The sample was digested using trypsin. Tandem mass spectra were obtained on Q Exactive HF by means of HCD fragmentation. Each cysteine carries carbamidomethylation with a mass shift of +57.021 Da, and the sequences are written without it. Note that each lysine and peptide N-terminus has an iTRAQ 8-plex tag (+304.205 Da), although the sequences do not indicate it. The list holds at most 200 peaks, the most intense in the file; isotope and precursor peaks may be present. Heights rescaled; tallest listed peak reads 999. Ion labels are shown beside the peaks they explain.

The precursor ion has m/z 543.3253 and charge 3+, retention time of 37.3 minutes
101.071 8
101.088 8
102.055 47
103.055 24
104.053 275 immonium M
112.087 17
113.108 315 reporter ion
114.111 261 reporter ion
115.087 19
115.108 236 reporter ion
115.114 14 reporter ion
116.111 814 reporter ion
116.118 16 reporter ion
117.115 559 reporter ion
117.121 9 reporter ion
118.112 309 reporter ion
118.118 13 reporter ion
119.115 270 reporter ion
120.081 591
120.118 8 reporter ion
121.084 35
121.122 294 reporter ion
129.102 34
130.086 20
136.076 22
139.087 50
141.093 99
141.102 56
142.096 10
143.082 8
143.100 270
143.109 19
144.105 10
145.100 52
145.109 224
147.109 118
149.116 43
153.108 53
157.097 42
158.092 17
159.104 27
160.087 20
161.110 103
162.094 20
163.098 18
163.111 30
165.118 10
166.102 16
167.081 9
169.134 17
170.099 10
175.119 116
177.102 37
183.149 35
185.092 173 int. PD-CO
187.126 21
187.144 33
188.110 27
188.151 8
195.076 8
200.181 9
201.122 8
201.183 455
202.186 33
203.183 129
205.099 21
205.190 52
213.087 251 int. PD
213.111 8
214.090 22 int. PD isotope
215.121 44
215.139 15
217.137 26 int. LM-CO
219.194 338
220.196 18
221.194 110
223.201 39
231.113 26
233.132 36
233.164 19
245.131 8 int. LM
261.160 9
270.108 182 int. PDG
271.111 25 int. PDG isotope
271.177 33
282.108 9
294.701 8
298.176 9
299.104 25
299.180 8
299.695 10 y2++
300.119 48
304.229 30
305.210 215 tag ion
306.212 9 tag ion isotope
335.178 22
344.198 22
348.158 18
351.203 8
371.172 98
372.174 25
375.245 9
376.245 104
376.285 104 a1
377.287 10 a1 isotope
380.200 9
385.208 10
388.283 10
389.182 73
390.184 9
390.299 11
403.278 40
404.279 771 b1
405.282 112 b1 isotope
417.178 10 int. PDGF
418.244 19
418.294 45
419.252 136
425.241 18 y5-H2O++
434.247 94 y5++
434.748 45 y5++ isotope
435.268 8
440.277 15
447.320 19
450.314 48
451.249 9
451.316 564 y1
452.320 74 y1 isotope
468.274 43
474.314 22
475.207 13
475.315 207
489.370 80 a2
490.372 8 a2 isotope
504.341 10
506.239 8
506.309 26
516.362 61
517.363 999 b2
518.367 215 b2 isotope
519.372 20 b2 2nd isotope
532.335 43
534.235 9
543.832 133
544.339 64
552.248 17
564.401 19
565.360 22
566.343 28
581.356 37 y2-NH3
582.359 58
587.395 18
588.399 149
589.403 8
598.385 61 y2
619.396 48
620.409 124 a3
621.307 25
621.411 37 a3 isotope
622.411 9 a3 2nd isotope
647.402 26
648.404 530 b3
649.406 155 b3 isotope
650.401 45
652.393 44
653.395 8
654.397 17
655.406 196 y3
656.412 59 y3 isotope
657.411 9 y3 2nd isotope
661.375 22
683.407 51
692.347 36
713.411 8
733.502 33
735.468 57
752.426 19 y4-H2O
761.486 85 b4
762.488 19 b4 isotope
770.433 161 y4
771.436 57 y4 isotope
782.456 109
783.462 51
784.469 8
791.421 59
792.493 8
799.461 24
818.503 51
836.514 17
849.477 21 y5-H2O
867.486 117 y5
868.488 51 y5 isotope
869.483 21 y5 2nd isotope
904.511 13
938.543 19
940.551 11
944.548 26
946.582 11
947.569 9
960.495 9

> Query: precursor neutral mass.
The calculation (m/z − 1.00728) × 3 returns 1626.954 Da.

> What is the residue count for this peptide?
A total of 9 residues.

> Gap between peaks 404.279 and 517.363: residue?
The interval measures 113.084 and matches leucine or isoleucine (L/I), residue mass 113.084.

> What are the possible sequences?
VLMLPDGFK
Reliability: almost certain

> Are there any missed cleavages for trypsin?
Missed cleavages: none.